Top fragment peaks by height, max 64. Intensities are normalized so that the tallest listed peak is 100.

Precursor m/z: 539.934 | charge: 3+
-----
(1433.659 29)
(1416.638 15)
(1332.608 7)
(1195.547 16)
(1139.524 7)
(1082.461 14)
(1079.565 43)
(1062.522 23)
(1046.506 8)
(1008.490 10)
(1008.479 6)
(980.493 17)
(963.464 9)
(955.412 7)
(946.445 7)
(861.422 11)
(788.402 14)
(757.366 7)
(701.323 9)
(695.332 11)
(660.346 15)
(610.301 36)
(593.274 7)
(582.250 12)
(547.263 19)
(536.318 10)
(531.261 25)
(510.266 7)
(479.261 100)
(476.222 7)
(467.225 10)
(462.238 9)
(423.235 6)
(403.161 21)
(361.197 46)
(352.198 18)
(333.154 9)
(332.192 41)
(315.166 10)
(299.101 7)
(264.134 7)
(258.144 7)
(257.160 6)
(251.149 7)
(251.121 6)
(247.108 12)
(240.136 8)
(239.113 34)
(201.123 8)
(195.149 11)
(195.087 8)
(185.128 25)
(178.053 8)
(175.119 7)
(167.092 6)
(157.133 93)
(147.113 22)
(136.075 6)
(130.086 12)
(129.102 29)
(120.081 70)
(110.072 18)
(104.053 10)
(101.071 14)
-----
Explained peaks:
147.113,y1+
332.192,y3+
479.261,y4+
240.136,y4++
610.301,y5+
757.366,y6+
1082.461,y9+
1195.547,y10+
1332.608,y11+
1433.659,y12+
185.128,b2+
423.235,b4+
536.318,b5+
861.422,b8+
1008.490,b9+
1139.524,b10+
129.102,y1-H2O+
130.086,y1-NH3+
257.160,y2-H2O+
258.144,y2-NH3+
315.166,y3-NH3+
462.238,y4-NH3+
593.274,y5-NH3+
1416.638,y12-NH3+
157.133,a2+
980.493,a9+
239.113,int(TH)
251.149,int(HL)
333.154,int(FGQ)
352.198,int(ITH)
101.071,imm Q
104.053,imm M
110.072,imm H
120.081,imm F
Best hit: AITHLN(-nh3)NNFMFGQK - 0.25 / AITHLNN(-nh3)NFMFGQK - 0.25 / AITHLNNN(-nh3)FMFGQK - 0.20
Same sequence; the site is what is uncertain.
Measured neutral mass: 1616.780 Da

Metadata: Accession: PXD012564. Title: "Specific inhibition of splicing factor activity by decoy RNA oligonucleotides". Taxon: Homo sapiens. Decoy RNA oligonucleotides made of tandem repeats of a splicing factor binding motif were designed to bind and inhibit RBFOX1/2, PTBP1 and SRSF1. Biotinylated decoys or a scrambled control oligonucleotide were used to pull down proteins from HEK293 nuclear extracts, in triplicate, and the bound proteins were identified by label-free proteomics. Recorded for this sample: strain: HEK293; material: nuclear extract; extract: biotinylated RNA oligonucleotide pull-down. The proteins had been digested by trypsin. The experiment used Q Exactive as its mass spectrometer. Fragment peaks have been charge-reduced to 1+ wherever their charge could be determined.